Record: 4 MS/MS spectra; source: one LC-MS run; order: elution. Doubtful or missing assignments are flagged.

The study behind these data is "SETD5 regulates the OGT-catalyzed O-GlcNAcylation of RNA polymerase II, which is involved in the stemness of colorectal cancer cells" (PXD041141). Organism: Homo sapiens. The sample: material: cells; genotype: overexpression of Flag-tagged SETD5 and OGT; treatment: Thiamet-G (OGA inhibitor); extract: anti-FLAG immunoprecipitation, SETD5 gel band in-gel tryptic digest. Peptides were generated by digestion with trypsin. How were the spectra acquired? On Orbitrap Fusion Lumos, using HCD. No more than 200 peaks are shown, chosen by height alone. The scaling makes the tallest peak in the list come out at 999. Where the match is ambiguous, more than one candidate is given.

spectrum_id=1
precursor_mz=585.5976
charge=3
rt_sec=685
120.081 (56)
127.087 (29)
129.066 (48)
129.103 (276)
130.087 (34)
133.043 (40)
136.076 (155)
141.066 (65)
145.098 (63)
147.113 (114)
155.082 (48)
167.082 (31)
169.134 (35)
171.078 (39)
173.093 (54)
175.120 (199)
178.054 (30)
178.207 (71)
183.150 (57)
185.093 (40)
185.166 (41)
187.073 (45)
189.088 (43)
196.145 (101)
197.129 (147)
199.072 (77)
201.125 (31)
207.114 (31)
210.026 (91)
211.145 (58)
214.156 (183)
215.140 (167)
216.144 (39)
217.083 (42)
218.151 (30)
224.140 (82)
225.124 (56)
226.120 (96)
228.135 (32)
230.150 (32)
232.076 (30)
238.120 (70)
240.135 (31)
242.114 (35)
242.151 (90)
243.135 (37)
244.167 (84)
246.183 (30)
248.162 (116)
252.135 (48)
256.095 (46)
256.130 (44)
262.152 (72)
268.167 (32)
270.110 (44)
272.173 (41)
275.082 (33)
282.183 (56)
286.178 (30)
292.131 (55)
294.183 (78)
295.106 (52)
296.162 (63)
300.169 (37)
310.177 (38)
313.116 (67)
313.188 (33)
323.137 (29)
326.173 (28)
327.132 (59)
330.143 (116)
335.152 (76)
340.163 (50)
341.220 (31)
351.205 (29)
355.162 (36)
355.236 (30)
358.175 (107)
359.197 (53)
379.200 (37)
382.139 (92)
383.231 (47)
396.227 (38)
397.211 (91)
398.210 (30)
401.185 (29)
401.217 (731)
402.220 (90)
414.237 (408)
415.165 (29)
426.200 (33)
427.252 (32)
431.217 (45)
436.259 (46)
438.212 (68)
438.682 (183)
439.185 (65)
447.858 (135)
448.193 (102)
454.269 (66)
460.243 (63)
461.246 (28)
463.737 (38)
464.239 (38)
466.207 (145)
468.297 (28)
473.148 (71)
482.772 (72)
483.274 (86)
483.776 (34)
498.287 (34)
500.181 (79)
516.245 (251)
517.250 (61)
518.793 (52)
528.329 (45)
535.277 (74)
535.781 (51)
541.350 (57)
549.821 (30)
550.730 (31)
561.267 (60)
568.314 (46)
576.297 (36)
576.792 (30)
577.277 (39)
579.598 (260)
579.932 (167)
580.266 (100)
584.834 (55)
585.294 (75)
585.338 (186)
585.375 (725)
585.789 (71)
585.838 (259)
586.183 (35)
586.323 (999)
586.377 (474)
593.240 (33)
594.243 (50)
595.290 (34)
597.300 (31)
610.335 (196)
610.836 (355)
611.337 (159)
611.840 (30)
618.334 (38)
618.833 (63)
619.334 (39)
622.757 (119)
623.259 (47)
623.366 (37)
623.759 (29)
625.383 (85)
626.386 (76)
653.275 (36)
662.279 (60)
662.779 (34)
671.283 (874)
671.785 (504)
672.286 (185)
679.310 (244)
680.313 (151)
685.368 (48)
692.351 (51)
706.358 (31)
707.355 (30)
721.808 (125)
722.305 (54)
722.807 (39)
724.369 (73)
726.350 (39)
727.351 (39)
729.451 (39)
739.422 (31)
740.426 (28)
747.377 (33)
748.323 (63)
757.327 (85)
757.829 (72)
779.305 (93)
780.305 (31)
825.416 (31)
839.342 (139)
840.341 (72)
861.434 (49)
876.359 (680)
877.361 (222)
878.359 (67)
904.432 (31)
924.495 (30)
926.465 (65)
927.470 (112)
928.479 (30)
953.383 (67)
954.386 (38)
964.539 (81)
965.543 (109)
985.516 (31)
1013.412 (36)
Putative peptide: QLATPGSSHPGEEEC(+57.02)R
Probability correct: 99%
Modified residues: carbamidomethylation on C15
Chemical formula: C70H111N23O28S
Bond coverage: 12 of 15
Taxon: Homo sapiens
Cleavage: one end was not made by the enzyme
Residues the ladder does not order: Q1-L2, G11-E12
Peak assignments: 133.043 (C(cam) immonium), 175.120 (y1+), 214.156 (a2+), 224.140 (b2-H2O+), 225.124 (b2-NH3+), 238.120 (internal TPG-H2O), 242.114 (internal PGS), 242.151 (b2+), 256.130 (internal TPG), 268.167 (internal LAT-H2O), 286.178 (internal LAT), 296.162 (b3-NH3+), 313.188 (b3+), 335.152 (y2+), 383.231 (internal LATP), 396.227 (b4-H2O+), 397.211 (b4-NH3+), 414.237 (b4+), 431.217 (b9-H2O++), 438.682 (y7++), 439.185 (y7++ isotope), 466.207 (internal PGSSH), 550.730 (y9++), 568.314 (b6+), 579.598 (precursor-H2O+++), 579.932 (precursor-H2O+++ isotope), 580.266 (precursor-H2O+++ 2nd isotope), 593.240 (y4+), 594.243 (y10++), 622.757 (y11++), 623.259 (y11++ isotope), 623.759 (y11++ 2nd isotope), 662.279 (y12-H2O++), 662.779 (y12-H2O++ isotope), 671.283 (y12++), 671.785 (y12++ isotope), 672.286 (y12++ 2nd isotope), 721.808 (y13++), 722.305 (y13++ isotope), 722.807 (y13++ 2nd isotope), 724.369 (b8-H2O+), 748.323 (y14-H2O++), 757.327 (y14++), 757.829 (y14++ isotope), 779.305 (y6+), 780.305 (y6+ isotope), 861.434 (b9-H2O+), 876.359 (y7+), 877.361 (y7+ isotope), 878.359 (y7+ 2nd isotope), 1013.412 (y8+)

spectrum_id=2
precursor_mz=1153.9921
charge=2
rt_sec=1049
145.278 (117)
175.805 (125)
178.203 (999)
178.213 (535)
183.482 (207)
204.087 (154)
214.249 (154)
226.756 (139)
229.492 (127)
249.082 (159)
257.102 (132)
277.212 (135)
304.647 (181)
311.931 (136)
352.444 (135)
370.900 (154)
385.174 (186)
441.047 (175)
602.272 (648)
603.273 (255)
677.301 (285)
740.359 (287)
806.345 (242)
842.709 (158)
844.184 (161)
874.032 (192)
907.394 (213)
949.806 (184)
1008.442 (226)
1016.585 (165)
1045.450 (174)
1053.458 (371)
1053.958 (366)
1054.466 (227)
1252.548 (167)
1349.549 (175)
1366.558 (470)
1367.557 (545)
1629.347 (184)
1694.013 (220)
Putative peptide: NSPSEAQNLDENTTEGW(+15.99)ENR
Probability correct: 35%
Peak assignments: 385.174 (internal PSEA), 602.272 (y4-H2O+), 603.273 (y4-H2O+ isotope), 677.301 (y5+), 806.345 (y6+), 907.394 (y7+), 1008.442 (y8+), 1053.458 (y18++), 1053.958 (y18++ isotope), 1054.466 (y18++ 2nd isotope), 1366.558 (y11+), 1367.557 (y11+ isotope)

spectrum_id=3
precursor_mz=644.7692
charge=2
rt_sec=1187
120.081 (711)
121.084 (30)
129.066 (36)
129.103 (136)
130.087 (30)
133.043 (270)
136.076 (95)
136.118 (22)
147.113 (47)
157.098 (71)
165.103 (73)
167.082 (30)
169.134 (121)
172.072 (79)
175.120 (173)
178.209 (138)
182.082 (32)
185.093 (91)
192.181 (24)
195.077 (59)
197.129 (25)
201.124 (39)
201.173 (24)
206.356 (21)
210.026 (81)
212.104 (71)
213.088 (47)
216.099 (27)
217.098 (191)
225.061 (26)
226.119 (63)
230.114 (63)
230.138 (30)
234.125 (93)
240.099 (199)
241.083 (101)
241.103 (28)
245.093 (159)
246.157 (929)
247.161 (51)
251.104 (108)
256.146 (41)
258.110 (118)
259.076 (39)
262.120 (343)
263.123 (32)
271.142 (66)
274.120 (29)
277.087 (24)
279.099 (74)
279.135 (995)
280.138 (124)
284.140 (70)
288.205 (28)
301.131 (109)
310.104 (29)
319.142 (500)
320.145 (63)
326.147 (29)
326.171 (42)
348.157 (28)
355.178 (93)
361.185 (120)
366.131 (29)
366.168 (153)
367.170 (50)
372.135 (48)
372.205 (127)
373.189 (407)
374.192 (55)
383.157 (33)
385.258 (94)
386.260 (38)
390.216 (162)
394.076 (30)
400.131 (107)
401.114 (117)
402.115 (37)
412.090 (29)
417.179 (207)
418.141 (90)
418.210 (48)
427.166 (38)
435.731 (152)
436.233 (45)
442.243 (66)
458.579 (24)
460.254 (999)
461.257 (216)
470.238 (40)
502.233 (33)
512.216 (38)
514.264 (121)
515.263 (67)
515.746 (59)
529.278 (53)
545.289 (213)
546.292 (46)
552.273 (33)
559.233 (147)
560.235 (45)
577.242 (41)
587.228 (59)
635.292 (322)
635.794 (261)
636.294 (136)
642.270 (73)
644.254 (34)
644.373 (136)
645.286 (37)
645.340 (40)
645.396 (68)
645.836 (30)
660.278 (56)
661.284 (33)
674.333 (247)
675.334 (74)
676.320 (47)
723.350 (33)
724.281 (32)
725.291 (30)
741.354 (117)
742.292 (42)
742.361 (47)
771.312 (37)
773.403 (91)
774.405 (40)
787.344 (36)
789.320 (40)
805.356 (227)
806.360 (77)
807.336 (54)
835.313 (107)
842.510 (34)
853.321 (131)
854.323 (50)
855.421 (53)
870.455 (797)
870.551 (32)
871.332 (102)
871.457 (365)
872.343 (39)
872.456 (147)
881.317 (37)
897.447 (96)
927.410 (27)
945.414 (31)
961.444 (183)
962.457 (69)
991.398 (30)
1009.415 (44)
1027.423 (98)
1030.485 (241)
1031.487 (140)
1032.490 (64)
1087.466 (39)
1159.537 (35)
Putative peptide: FNGVEMC(+47.98)VDAR
Probability correct: 85%
Modified residues: trioxidation on C7
Chemical formula: C51H81N15O20S2
Bond coverage: 8 of 10
Taxon: Homo sapiens
Residues the ladder does not order: F1-N2, M6-C7
Peak assignments: 120.081 (F immonium), 121.084 (F immonium isotope), 175.120 (y1+), 234.125 (a2+), 245.093 (b2-NH3+), 246.157 (y2+), 247.161 (y2+ isotope), 262.120 (b2+), 263.123 (b2+ isotope), 271.142 (internal NGV), 301.131 (b3-H2O+), 319.142 (b3+), 320.145 (b3+ isotope), 361.185 (y3+), 390.216 (a4+), 417.179 (internal GVEM), 418.210 (b4+), 427.166 (y7-H2O++), 442.243 (y4-H2O+), 460.254 (y4+), 461.257 (y4+ isotope), 660.278 (b6-H2O+), 661.284 (b6-H2O+ isotope), 724.281 (y6-H2O+), 742.292 (y6+), 853.321 (y7-H2O+), 854.323 (y7-H2O+ isotope), 871.332 (y7+), 872.343 (y7+ isotope), 1009.415 (y9-H2O+), 1027.423 (y9+)

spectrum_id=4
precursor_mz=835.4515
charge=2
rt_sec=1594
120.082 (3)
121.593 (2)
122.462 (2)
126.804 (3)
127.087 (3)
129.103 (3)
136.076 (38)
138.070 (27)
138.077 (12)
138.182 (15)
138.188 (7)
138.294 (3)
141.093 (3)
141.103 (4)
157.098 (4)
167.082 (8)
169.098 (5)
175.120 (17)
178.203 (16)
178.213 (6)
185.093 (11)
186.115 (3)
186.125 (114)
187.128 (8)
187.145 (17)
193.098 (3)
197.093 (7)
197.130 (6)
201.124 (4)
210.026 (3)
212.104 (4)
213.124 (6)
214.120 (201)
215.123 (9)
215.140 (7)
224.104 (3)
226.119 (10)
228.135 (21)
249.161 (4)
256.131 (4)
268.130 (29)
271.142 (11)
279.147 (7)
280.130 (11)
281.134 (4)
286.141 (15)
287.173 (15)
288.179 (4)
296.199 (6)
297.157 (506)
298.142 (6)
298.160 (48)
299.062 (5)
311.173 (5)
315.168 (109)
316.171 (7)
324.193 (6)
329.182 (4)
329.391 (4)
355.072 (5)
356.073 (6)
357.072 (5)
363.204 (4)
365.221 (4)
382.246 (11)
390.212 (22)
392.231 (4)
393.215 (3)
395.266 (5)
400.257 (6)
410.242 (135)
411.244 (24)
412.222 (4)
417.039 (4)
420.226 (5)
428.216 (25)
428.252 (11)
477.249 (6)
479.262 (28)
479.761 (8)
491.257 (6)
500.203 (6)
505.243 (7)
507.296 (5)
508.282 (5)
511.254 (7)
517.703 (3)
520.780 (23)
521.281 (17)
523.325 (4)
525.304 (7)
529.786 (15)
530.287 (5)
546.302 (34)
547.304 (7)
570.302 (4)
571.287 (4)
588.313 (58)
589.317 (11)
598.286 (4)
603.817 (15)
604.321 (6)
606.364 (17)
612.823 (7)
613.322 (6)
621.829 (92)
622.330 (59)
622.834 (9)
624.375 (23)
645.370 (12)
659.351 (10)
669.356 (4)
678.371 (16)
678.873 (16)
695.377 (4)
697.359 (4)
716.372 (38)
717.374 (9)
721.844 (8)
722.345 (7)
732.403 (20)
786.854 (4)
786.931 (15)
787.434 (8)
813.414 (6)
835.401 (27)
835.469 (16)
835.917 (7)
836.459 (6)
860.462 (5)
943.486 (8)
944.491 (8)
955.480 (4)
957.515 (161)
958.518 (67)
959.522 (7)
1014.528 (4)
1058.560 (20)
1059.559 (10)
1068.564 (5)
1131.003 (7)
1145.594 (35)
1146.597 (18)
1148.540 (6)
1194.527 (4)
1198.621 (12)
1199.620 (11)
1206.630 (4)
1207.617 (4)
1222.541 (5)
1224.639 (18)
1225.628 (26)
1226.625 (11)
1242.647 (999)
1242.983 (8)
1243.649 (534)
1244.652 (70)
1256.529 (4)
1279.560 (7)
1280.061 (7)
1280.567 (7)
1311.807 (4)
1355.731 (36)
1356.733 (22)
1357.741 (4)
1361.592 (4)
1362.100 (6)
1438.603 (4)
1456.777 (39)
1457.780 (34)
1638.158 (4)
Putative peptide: NVTIPSTPQSVGVNTR
Probability correct: 99%
Modified residues: none
Chemical formula: C70H120N22O25
Bond coverage: 12 of 15
Taxon: Homo sapiens
Cleavage: one end was not made by the enzyme
Residues the ladder does not order: N1-V2, G12-V13, N14-T15
Peak assignments: 129.103 (internal VG-CO), 157.098 (internal VG), 167.082 (internal PS-H2O), 175.120 (y1+), 185.093 (internal PS), 186.125 (a2+), 187.128 (a2+ isotope), 187.145 (internal TI-CO), 197.093 (b2-NH3+), 197.130 (internal TI-H2O), 201.124 (internal VT), 214.120 (b2+), 215.123 (b2+ isotope), 215.140 (internal TI), 226.119 (internal PQ), 268.130 (internal PST-H2O), 271.142 (internal GVN), 286.141 (internal PST), 287.173 (a3+), 288.179 (a3+ isotope), 297.157 (b3-H2O+), 298.142 (b3-NH3+), 298.160 (b3-H2O+ isotope), 315.168 (b3+), 316.171 (b3+ isotope), 390.212 (y3+), 400.257 (a4+), 410.242 (b4-H2O+), 411.244 (b4-H2O+ isotope), 412.222 (internal PQSV), 428.252 (b4+), 479.262 (y9++), 479.761 (y9++ isotope), 507.296 (b5-H2O+), 508.282 (b5-NH3+), 511.254 (internal PSTPQ), 520.780 (y10-H2O++), 521.281 (y10-H2O++ isotope), 525.304 (b5+), 529.786 (y10++), 530.287 (y10++ isotope), 546.302 (y5+), 547.304 (y5+ isotope), 598.286 (internal PSTPQS), 612.823 (y12-H2O++), 613.322 (y12-H2O++ isotope), 621.829 (y12++), 622.330 (y12++ isotope), 622.834 (y12++ 2nd isotope), 645.370 (y6+), 678.371 (y13++), 678.873 (y13++ isotope), 695.377 (b7-H2O+), 732.403 (y7+), 860.462 (y8+), 957.515 (y9+), 958.518 (y9+ isotope), 959.522 (y9+ 2nd isotope), 1058.560 (y10+), 1059.559 (y10+ isotope), 1145.594 (y11+), 1146.597 (y11+ isotope), 1224.639 (y12-H2O+), 1225.628 (y12-NH3+), 1226.625 (y12-NH3+ isotope), 1242.647 (y12+), 1243.649 (y12+ isotope), 1244.652 (y12+ 2nd isotope), 1355.731 (y13+), 1356.733 (y13+ isotope), 1357.741 (y13+ 2nd isotope), 1456.777 (y14+), 1457.780 (y14+ isotope)